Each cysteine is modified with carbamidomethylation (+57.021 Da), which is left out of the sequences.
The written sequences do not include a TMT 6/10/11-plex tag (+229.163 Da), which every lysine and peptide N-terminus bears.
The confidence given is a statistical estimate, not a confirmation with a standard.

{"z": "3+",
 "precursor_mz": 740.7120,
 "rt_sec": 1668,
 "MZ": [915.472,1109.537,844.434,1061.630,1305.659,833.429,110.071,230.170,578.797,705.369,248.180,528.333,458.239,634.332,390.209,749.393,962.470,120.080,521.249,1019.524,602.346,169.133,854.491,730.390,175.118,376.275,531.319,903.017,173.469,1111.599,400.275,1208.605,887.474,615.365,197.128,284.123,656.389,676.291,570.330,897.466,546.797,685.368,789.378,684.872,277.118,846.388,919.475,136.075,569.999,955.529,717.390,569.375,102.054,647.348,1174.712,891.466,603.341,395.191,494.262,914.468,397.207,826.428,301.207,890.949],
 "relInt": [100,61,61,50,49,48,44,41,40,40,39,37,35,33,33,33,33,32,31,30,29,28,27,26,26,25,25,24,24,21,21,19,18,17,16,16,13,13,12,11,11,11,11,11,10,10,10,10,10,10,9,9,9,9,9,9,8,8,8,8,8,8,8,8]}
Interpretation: AVQSN(deam)NAPVFEQALMGSAR, strong, 95% or AVQSNN(deam)APVFEQALMGSAR, very weak, 5%
PTMs: deamidation on N5; Formula: C92[13C]4H155N26[15N]O31S; Calculated mass: 2219.1208 Da; Share of listed intensity explained: 56%; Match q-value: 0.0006; From protein: t-SNARE coiled-coil homology domain-containing protein (CTHT_0048070, G0SAW9); Protein positions: 199-217
Ions assigned (top candidate): b7 = 915.472; y10 = 1109.537; b6 = 844.434; y12 = 1305.659; y8 = 833.429; cleaved tag = 230.170; y7 = 705.369; b3 = 528.333; y6 = 634.332; y4 = 390.209; y9 = 962.470; imm. F = 120.080; y5 = 521.249; int PV-CO = 169.133; b5 = 730.390; y1 = 175.118; b9 = 1111.599; b2 = 400.275; y11 = 1208.605; a7 = 887.474; b4 = 615.365; int PV = 197.128; b7-H2O = 897.466; int FE = 277.118; imm. E = 102.054; b6-H2O = 826.428; b1 = 301.207

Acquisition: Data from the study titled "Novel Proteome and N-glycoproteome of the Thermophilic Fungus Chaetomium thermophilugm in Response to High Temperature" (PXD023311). In terms of species, the sample is from Thermochaetoides thermophila. The protein sample was treated with trypsin for digestion. Instrument: Q Exactive Plus (fragmentation by HCD).